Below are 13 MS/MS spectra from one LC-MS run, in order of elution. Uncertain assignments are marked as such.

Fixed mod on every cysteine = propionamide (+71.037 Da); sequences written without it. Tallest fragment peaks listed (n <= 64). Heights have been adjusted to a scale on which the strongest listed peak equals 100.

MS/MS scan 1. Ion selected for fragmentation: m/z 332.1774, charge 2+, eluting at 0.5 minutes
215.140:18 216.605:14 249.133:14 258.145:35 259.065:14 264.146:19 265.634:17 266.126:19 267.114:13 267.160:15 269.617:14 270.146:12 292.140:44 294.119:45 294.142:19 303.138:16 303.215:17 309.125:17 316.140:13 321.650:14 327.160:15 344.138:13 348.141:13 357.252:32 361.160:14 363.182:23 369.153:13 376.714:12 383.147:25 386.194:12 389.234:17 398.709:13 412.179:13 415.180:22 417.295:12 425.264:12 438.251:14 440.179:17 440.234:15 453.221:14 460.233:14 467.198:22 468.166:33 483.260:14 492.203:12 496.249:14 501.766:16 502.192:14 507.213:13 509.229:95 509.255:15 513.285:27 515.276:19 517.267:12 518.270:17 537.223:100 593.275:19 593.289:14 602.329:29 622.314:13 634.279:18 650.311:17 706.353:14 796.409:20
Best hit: unassigned
Precursor neutral mass: 662.340 Da

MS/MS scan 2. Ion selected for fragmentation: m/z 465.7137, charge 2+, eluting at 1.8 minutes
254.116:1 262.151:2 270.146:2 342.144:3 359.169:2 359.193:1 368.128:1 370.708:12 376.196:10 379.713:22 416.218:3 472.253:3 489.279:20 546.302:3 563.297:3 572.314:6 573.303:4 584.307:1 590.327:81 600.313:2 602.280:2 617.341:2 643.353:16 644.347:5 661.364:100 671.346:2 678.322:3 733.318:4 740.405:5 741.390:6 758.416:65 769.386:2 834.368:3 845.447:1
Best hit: unidentified
Precursor neutral mass: 929.413 Da

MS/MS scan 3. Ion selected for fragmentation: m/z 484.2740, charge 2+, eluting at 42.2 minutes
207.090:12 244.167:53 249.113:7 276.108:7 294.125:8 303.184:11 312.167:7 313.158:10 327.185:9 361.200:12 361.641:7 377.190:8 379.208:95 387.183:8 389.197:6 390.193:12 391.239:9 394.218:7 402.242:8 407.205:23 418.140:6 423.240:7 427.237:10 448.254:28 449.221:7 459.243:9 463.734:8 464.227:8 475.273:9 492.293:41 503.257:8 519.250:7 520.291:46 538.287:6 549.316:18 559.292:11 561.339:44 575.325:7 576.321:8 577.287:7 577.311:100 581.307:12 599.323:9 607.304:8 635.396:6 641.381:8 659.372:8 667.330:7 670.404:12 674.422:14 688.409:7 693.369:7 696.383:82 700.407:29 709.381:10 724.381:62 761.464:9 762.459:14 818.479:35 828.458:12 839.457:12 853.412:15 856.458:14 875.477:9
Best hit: unassigned
Precursor neutral mass: 966.533 Da

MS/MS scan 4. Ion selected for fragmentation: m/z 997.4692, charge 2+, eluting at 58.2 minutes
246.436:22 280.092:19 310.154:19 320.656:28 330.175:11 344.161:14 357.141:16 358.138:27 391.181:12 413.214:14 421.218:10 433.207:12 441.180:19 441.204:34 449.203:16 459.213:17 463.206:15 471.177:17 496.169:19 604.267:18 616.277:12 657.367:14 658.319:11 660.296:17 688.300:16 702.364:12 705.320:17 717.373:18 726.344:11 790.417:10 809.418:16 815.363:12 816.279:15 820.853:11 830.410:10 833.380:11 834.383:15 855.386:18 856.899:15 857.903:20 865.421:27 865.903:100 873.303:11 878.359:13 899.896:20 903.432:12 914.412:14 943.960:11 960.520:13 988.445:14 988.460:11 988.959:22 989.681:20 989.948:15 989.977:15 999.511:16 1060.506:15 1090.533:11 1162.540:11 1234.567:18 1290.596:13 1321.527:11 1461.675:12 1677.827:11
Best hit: unidentified
Precursor neutral mass: 1992.924 Da

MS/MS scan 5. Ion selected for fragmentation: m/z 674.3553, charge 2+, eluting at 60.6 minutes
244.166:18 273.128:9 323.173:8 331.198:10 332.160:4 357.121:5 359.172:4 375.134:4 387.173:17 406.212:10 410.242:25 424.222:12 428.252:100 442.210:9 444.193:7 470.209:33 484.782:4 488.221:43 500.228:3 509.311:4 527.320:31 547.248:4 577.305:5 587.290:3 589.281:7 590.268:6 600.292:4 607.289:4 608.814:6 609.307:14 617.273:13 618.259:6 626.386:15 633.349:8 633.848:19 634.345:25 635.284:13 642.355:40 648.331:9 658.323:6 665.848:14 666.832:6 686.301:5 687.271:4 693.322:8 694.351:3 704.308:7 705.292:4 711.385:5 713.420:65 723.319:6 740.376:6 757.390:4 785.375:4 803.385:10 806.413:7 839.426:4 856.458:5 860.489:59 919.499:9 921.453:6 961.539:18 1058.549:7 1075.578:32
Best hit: no peptide assigned
Precursor neutral mass: 1346.696 Da

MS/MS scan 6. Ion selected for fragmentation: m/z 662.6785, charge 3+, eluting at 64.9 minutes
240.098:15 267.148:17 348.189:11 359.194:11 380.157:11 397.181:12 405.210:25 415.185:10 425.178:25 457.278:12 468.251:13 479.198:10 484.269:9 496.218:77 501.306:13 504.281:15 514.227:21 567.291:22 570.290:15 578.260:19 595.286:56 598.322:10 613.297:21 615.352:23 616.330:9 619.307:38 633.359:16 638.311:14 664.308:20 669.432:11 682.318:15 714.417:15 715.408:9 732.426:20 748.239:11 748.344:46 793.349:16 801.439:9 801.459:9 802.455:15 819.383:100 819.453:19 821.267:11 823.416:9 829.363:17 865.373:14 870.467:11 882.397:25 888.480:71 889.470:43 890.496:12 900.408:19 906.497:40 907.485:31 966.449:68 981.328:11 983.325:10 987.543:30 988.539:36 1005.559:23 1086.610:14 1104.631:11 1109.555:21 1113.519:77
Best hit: none found
Precursor neutral mass: 1985.014 Da
Seems to contain ions of: LVFFAEDVGSNK (2+, m/z 663.34): y3 348.19 | y4 405.21 | y5 504.28 | y6 619.31 | y7 748.34 | y8 819.38 | y9 966.45 | y10 1113.52

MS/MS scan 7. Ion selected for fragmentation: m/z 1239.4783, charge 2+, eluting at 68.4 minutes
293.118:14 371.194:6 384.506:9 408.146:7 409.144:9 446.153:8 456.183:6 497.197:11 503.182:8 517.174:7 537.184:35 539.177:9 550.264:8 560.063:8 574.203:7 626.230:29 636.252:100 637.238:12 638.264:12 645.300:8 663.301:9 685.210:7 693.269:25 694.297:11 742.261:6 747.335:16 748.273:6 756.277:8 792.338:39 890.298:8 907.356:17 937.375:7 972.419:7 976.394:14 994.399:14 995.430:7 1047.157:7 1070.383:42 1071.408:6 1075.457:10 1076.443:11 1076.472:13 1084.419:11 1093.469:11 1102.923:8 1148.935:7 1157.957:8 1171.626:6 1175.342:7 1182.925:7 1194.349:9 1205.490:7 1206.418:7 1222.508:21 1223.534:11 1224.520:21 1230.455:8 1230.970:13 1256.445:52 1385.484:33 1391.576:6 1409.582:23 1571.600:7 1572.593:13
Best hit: no peptide assigned
Precursor neutral mass: 2476.942 Da

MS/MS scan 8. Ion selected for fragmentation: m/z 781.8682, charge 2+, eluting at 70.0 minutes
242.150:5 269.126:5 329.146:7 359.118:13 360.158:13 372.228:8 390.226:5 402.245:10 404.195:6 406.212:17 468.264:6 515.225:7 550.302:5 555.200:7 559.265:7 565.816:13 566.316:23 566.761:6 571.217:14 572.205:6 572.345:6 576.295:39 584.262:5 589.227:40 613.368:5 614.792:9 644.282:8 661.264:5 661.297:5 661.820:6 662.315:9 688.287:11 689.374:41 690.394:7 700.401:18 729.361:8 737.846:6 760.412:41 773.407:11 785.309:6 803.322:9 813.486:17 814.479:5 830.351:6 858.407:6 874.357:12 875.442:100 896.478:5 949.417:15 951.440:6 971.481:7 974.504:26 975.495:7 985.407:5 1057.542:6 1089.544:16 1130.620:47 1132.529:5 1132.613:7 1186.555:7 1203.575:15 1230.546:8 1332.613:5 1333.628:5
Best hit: no peptide assigned
Precursor neutral mass: 1561.722 Da

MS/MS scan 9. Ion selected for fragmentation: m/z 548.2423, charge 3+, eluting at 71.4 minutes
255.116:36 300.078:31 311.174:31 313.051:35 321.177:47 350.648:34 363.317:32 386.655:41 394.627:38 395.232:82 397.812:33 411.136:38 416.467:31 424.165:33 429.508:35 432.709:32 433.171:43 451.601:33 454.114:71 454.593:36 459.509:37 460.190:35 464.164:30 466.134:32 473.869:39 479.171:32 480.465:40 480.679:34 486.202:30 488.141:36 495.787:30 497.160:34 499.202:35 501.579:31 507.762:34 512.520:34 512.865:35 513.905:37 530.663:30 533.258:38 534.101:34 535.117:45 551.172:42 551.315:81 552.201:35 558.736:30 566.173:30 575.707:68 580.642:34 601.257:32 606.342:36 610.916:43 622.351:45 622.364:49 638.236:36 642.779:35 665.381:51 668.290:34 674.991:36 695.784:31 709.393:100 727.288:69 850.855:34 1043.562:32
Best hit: unidentified
Precursor neutral mass: 1641.705 Da

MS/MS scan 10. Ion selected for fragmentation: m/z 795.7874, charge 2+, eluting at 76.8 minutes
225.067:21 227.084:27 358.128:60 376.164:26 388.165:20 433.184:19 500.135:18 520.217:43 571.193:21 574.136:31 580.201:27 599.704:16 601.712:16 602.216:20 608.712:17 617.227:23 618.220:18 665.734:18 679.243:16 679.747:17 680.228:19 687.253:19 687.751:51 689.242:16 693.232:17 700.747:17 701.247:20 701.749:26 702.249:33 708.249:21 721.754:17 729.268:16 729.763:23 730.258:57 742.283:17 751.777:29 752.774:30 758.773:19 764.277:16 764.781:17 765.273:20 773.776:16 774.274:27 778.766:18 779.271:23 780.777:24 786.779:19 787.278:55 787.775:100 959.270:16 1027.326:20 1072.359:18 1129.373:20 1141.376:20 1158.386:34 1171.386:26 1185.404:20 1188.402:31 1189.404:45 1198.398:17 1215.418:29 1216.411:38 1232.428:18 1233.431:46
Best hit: no reliable match
Precursor neutral mass: 1589.560 Da

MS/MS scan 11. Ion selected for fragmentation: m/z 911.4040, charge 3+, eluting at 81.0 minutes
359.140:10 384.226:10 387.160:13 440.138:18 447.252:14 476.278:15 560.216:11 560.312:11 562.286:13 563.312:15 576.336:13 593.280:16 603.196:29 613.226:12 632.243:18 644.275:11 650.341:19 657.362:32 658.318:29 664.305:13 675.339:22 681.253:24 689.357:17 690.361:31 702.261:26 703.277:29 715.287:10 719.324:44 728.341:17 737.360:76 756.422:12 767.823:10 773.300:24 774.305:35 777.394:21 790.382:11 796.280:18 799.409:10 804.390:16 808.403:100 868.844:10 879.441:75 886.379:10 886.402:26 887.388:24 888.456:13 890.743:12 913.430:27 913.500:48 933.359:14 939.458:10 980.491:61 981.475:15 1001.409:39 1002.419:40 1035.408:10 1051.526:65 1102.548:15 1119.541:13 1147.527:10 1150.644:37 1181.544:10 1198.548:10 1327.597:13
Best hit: no peptide assigned
Precursor neutral mass: 2731.190 Da

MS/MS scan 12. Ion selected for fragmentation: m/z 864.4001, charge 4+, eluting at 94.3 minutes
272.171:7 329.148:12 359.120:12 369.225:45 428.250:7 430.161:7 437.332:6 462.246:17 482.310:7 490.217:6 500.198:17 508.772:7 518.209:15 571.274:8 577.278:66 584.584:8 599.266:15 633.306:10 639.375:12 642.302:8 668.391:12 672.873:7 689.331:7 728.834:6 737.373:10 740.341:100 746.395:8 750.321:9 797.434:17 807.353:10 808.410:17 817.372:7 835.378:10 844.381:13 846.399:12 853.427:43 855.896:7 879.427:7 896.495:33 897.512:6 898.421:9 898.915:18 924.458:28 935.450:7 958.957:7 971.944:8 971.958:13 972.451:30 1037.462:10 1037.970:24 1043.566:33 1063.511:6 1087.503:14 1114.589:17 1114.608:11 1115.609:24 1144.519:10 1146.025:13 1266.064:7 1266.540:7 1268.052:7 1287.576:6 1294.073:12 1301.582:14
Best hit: no peptide assigned
Precursor neutral mass: 3453.571 Da

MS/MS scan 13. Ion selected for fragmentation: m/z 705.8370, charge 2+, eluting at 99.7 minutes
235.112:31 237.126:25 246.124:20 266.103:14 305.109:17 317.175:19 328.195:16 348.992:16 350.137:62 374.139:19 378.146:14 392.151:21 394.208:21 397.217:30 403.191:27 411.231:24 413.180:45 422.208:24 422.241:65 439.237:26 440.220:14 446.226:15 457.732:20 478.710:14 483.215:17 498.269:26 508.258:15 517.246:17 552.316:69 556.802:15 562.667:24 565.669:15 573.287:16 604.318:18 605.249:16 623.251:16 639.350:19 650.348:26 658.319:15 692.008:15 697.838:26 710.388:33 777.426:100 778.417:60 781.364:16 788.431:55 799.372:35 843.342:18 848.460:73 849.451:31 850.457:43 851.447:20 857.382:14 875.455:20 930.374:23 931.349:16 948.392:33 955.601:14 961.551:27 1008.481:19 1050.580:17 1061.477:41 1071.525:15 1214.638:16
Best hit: not identified
Precursor neutral mass: 1409.659 Da

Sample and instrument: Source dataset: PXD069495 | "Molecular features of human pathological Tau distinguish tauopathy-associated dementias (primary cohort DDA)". Species: Homo sapiens. Sample details: material: cerebral cortex; clinical group: Alzheimer disease; extract: sarkosyl-insoluble fraction. The proteins were cleaved with trypsin. The instrument was timsTOF Pro.